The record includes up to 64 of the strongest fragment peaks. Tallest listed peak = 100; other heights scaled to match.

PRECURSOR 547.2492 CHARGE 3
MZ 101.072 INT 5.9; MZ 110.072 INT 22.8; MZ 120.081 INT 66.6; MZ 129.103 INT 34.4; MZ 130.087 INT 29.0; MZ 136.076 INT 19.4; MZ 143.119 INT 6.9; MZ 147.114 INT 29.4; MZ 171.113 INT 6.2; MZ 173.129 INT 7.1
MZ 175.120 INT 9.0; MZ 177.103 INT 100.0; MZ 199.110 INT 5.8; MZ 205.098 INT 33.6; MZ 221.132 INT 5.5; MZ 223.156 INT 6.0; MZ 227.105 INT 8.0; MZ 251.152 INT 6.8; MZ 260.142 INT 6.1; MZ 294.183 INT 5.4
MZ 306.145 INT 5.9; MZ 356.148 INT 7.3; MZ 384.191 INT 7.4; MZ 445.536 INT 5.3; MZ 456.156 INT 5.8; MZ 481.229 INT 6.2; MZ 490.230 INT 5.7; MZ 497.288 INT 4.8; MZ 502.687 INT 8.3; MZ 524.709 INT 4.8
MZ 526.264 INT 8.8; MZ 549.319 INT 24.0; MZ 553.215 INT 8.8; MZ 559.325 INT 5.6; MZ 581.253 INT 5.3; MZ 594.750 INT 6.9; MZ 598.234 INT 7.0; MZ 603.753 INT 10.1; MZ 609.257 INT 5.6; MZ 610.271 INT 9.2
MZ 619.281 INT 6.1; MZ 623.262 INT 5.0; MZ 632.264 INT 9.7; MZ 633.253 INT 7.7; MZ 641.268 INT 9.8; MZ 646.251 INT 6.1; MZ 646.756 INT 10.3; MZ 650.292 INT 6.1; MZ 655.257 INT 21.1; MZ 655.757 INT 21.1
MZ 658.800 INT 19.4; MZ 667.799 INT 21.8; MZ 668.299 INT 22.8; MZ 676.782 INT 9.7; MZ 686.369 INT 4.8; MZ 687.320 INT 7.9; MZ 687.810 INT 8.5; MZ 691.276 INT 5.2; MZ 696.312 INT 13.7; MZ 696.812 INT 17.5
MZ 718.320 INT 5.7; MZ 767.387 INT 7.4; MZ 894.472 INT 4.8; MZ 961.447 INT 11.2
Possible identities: no peptide assigned
Observed mass: 1638.726 Da

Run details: Taxon: Saccharomyces cerevisiae. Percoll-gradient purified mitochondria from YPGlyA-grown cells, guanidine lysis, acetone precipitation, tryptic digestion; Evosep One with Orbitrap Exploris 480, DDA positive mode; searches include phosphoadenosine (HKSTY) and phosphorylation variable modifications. Enzyme: trypsin. Frag. method: HCD.